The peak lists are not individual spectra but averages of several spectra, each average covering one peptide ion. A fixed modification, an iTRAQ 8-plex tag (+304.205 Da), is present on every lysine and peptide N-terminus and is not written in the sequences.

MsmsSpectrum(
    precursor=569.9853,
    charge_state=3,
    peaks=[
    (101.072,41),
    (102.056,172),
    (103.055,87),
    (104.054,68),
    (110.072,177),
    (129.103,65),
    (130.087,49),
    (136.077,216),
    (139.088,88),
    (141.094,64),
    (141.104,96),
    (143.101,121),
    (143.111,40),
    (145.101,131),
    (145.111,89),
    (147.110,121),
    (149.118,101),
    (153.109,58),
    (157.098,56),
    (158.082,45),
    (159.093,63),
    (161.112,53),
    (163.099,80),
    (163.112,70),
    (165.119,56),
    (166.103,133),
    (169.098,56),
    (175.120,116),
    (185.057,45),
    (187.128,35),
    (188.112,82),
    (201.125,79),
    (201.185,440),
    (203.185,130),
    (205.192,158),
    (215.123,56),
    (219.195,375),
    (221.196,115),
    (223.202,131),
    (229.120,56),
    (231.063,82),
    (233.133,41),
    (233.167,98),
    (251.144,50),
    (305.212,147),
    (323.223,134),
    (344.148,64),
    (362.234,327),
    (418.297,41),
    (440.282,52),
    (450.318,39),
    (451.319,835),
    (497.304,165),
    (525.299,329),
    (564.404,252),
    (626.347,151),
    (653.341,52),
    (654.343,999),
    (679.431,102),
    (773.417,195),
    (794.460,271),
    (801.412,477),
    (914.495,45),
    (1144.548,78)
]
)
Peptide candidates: {"GYEFIN[Deamidated]DIK": "near certain, 99%"}
Modified residues: deamidation on N6; Formula: C65[13C]14H122N16[15N]2O23; Calculated mass: 1706.9341 Da; Bonds covered: 8 of 8
Peaks accounted for:
451.32: y1
564.40: y2
679.43: y3
794.46: y4
362.23: b1
525.30: b2
654.34: b3
801.41: b4
914.50: b5
1144.55: b7
497.30: a2
626.35: a3
773.42: a4
201.13: internal IN[Deamidated]-28
229.12: internal IN[Deamidated]
231.06: internal N[Deamidated]D
344.15: internal IN[Deamidated]D
102.06: Imm-E
136.08: Imm-Y
305.21: whole tag

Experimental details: Sample origin: Escherichia coli. Spectra were acquired by HCD fragmentation.